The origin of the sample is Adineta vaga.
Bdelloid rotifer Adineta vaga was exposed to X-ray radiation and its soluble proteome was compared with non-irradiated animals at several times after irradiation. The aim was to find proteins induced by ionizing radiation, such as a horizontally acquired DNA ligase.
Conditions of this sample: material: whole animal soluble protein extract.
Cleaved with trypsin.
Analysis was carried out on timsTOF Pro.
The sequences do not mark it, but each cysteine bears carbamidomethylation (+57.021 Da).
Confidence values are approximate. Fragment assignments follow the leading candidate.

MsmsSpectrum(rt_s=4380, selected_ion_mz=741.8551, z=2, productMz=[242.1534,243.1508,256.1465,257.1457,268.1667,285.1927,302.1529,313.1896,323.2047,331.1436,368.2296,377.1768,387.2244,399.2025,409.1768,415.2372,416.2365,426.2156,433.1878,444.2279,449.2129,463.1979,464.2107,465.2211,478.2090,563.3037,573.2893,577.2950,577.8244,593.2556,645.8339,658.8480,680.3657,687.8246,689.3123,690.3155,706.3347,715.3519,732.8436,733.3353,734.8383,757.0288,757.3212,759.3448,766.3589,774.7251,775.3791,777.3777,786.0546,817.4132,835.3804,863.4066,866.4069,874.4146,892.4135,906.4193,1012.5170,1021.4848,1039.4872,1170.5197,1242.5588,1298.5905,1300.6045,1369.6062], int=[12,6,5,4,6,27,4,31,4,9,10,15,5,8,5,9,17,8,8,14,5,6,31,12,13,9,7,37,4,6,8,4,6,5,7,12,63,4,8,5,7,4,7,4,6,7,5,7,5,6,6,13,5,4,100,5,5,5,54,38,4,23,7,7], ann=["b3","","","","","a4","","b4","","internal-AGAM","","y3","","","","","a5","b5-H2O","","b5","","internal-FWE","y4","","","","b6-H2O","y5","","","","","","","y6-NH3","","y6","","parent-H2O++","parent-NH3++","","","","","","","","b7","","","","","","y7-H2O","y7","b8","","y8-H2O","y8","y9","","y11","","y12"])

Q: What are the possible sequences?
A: LAGAMFWELSSDR [confident]

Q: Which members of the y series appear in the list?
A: y3, y4, y5, y6, y7, y8, y9, y11 and y12.

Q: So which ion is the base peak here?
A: That's y7 at m/z 892.4135, in other words the last 7 residues (WELSSDR), charge 1+.

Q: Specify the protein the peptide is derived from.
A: GH18 domain-containing protein (IZO911_LOCUS17416, A0A814GI42, Adineta steineri), residues 362 to 374; it is shared, with other genes numbering 3.

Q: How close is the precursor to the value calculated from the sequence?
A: Theory gives m/z 741.8559; the error is then -1.1 ppm.